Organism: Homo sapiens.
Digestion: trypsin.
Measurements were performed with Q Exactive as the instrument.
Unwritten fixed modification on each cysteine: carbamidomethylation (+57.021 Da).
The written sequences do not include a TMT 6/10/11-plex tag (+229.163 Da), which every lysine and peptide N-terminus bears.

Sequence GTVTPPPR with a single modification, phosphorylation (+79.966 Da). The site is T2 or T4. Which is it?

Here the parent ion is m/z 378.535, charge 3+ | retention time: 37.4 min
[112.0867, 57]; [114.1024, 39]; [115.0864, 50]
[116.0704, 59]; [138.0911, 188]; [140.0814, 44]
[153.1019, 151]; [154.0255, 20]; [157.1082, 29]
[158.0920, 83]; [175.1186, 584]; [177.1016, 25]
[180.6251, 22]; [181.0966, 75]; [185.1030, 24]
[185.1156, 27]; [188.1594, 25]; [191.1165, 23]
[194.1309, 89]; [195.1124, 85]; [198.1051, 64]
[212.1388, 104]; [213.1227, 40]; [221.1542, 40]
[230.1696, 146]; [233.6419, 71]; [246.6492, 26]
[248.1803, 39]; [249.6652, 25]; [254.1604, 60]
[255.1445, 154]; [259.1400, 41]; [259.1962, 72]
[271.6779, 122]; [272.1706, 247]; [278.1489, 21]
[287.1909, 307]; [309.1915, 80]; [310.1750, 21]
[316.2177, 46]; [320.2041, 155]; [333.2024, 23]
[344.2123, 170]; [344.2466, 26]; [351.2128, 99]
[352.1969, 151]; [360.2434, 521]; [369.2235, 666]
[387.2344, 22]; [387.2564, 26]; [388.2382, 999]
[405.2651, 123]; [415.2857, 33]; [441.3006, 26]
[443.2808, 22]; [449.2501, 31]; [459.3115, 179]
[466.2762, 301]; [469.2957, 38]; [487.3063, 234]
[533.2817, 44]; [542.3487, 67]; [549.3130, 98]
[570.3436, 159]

Looking at b2+ at 388.2382 and b3+ at 487.3063, the match is with T4, not with T2. The modification sits at T4, so the peptide is GTVT[+79.9663]PPPR.

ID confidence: almost certain, 99%
Annotated peaks: 112.0867 (imm R-NH3) | 157.1082 (y1-H2O+) | 158.0920 (y1-NH3+) | 175.1186 (y1+) | 185.1156 (y3++) | 195.1124 (int. PP) | 230.1696 (cleaved tag) | 233.6419 (y4++) | 254.1604 (y2-H2O+) | 255.1445 (y2-NH3+) | 259.1962 (a1+) | 272.1706 (y2+) | 287.1909 (b1+) | 351.2128 (y3-H2O+) | 352.1969 (y3-NH3+) | 360.2434 (a2+) | 369.2235 (y3+) | 388.2382 (b2+) | 449.2501 (y4-NH3+) | 459.3115 (a3+) | 466.2762 (y4+) | 469.2957 (b3-H2O+) | 487.3063 (b3+) | 549.3130 (y5-H3PO4+) | 570.3436 (b4-H3PO4+)